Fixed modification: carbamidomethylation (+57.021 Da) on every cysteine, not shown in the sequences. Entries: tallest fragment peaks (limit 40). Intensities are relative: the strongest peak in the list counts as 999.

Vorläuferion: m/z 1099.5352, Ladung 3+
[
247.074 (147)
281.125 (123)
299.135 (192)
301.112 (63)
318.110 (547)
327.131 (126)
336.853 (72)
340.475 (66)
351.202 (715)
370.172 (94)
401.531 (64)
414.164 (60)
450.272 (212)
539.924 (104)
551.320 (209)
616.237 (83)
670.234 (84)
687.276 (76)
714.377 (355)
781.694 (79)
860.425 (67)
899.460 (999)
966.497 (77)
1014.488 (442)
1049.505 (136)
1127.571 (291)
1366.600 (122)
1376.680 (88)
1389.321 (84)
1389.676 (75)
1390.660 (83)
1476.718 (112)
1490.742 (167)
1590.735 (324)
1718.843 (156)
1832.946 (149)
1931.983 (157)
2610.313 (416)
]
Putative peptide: AMDPNSAGSQFFIVLKDSNFLDGQYTVFGK (highly likely, 90%)
Mods: none
Monoisotopic mass: 3295.5860 Da
Mass error: -0.7 ppm
Explained intensity: 78%
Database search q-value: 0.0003
Protein's organism: Nitrososphaera viennensis
Precursor neutral mass: 3295.584 Da
Order not fixed by the main ion series: A1-D3, P4-S6, G8-I13, V14-L15, D17-F20, G23-Q24, F28-K30
Fragment ions: y8 899.460, y3 351.202, b3 318.110, y9 1014.488, y23 2610.313, y6 714.377, y14 1590.735, y10 1127.571, y4 450.272, y5 551.320, internal PNS 299.135, y15 1718.843, internal MD 247.074, internal DPN 327.131, internal PNS-H2O 281.125, b13 1366.600, internal PNSA 370.172, b6 616.237, b7 687.276, internal DGQ 301.112, internal DPNS 414.164

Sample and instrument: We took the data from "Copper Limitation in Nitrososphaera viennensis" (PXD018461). Species of origin: Nitrososphaera viennensis EN76. Sample conditions: strain: EN76; material: cells; treatment: copper limitation (TETA chelator); time: 13 days; extract: TRIzol protein extract. Protein cleavage by trypsin. The mass spectrometer used for acquisition was Q Exactive Plus. Where isotope peaks gave a fragment's charge, it was converted to its singly charged m/z.